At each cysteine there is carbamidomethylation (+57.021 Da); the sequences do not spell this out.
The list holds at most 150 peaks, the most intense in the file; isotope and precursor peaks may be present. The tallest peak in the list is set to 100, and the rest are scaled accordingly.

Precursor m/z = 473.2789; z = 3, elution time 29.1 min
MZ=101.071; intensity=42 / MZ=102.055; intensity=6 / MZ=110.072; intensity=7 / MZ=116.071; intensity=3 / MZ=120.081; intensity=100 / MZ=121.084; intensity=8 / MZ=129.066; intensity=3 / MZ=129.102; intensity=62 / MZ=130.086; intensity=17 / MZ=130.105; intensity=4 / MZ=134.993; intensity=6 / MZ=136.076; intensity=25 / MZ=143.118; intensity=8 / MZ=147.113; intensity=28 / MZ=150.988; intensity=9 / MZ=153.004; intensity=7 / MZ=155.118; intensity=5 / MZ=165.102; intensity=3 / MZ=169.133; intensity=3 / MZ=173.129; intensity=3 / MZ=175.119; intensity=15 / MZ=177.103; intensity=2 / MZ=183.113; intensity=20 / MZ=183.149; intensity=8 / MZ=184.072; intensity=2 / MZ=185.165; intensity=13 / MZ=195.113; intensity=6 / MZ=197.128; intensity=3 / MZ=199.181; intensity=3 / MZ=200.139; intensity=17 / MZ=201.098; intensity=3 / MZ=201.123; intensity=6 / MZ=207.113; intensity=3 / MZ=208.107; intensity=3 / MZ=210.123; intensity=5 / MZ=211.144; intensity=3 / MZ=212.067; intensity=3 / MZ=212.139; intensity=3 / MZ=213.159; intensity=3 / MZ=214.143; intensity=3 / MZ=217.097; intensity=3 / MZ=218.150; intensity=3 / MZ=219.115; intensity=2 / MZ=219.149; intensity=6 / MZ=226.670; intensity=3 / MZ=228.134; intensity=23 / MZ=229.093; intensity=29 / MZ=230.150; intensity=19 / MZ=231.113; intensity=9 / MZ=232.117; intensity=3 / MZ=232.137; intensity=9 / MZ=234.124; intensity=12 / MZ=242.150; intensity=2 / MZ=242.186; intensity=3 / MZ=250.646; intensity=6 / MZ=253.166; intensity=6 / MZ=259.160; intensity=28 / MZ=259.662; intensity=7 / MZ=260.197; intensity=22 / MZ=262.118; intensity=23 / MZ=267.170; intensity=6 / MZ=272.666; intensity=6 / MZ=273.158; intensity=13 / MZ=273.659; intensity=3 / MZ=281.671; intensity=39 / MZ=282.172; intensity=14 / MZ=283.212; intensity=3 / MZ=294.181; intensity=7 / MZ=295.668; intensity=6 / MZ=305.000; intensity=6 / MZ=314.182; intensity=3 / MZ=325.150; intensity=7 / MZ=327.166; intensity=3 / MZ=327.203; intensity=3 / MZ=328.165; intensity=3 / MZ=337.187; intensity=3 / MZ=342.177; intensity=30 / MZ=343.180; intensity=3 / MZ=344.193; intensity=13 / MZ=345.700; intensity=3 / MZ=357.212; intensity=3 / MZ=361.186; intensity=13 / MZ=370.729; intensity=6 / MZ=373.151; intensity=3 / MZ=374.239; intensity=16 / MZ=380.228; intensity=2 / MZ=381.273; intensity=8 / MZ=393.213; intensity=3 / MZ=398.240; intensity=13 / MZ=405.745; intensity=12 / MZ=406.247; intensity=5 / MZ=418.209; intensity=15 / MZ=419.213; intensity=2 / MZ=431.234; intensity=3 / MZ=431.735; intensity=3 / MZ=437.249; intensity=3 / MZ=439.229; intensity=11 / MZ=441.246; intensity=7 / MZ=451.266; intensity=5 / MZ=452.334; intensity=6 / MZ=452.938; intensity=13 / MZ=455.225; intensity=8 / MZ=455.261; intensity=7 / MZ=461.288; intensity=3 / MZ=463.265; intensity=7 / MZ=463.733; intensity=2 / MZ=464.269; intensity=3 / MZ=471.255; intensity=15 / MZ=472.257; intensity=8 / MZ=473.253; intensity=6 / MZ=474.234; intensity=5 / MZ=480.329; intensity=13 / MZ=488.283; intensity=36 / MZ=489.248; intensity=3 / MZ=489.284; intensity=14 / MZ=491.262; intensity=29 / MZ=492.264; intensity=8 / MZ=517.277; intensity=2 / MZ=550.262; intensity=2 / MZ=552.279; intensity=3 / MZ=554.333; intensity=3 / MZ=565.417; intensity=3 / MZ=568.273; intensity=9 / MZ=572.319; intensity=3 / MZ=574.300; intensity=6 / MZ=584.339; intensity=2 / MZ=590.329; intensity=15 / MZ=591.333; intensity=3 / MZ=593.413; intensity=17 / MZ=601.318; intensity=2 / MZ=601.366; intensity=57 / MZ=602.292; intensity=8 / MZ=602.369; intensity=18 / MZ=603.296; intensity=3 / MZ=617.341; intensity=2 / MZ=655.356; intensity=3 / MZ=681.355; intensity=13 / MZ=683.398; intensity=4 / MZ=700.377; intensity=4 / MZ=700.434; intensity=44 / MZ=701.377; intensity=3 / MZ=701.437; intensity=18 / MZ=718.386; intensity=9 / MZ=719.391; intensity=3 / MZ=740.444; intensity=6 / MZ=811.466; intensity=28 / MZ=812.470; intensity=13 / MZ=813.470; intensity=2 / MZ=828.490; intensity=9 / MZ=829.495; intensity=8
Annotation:
y1+ +K: 147.113
y2+ +L: 260.197
y3+ +N: 374.239
y4+ +N: 488.283
y5+ +L: 601.366
y6+ +V: 700.434
y7+ +Q: 828.490
b2+ +TK: 230.150
b3+ +N: 344.193
b4+ +F: 491.262
b5+ +V: 590.329
b5++: 295.668
b6+ +Q: 718.386
y1-H2O+: 129.102
y1-NH3+: 130.086
y2-H2O+: 242.186
y3-NH3+: 357.212
y4-NH3+: 471.255
y5-NH3+: 584.339
y7-NH3+: 811.466
b2-H2O+: 212.139
b3-NH3+: 327.166
b5-H2O+: 572.319
b6-H2O+: 700.377
a4+: 463.265
int VQV: 327.203
int LNN: 342.177
int NFV: 361.186
int VLNN: 441.246
int QVLN: 455.261
int NFVQ: 489.248
int KNFV: 489.284
Imm-Q: 101.071
Imm-F: 120.081
Imm-F isotope: 121.084
y1-H2O+ isotope: 130.105
int LNN isotope: 343.180
a4+ isotope: 464.269
y4-NH3+ isotope: 472.257
b4+ isotope: 492.264
b5+ isotope: 591.333
y5+ isotope: 602.369
b6-H2O+ isotope: 701.377
y6+ isotope: 701.437
b6+ isotope: 719.391
y7-NH3+ isotope: 812.470
y7-NH3+ 2nd isotope: 813.470
y7+ isotope: 829.495
Top hit: TKNFVQVLNNLK
Confidence in the match: confident, 99%
Formula: C64H108N18O18
Cleavages seen: 10 of 11
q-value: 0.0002
From protein: Large ribosomal subunit protein uL4 (rplD, C7GD04)

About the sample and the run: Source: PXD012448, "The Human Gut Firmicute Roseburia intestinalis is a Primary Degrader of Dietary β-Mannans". The origin of the sample is Roseburia intestinalis L1-82. Sample details: strain: L1-82; genome: PRJNA30005; medium: YCFA with 0.5% acetylated galactoglucomannan; time: mid-exponential phase. The enzyme used for digestion was trypsin. Fragment spectra were generated by HCD and measured on Q Exactive.